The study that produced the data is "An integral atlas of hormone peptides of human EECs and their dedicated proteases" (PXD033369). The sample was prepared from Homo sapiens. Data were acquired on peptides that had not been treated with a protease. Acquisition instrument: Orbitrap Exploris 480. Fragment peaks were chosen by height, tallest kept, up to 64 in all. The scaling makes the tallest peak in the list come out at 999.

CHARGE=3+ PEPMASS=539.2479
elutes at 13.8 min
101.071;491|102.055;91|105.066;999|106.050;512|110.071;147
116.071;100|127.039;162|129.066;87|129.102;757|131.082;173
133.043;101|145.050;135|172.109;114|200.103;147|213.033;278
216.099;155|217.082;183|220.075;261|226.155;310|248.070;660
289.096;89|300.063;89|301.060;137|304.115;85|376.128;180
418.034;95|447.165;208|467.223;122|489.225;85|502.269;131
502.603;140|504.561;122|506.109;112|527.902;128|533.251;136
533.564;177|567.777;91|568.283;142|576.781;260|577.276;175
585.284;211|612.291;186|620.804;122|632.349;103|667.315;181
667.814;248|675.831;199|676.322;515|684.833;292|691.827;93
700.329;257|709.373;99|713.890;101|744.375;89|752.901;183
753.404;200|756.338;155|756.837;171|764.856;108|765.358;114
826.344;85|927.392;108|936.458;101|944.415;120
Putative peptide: SC[Carbamidomethyl]QAPKTFKSC[Carbamidomethyl]SQS
Conf.: 99%
Runners-up: n/a
Formula: C65H106N20O24S2 | Monoisotopic mass: 1614.7130 Da | Mass error: +5.5 ppm | Explained intensity: 46% | Backbone bonds with an ion: 7 of 13 | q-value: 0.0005 | Protein: Mucin-6 (MUC6, Q6W4X9) | Neutral mass: 1614.722 Da
Interpreted peaks: b2 248.070, y12-NH3++ 676.322, y1 106.050, Q immonium 101.071, int(PK) 226.155, y12++ 684.833, a2 220.075, y10++ 585.284, b4 447.165, y12-H2O++ 675.831, y11-NH3++ 612.291, y2-NH3 217.082, b3 376.128, y2-H2O 216.099, b7-NH3 756.338, int(QA) 200.103, b10++ 568.283, y11++ 620.804, y8 944.415, int(QA-CO) 172.109, y13++ 13C 765.358, y13++ 764.856, y8-NH3 927.392, C(cam) immonium 133.043, int(C[Carbamidomethyl]Q) 289.096, y3-NH3 304.115, y7-NH3 826.344